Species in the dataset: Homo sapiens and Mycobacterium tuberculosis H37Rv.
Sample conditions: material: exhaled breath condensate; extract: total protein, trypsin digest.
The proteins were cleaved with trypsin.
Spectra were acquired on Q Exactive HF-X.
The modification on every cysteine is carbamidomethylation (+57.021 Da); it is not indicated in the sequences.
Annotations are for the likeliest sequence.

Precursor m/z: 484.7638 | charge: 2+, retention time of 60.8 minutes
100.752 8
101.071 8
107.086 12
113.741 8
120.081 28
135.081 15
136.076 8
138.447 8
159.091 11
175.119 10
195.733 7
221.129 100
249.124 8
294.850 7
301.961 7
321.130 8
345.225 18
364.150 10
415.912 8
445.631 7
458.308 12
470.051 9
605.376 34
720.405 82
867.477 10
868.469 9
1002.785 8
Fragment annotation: 175.119 [y1], 345.225 [y3], 458.308 [y4], 605.376 [y5], 720.405 [y6], 867.477 [y7], 249.124 [b2], 364.150 [b3], 221.129 [a2], 120.081 [imm F]
Suggested sequence: TFDFLGIR
Match confidence: secure, 99%
Not ruled out: none in contention
Modifications: none
Formula: C46H69N11O12
Theoretical neutral mass: 967.5127 Da
Bond coverage: 6 of 7
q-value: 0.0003
Observed mass: 967.513 Da
Order taken from the database: G6-I7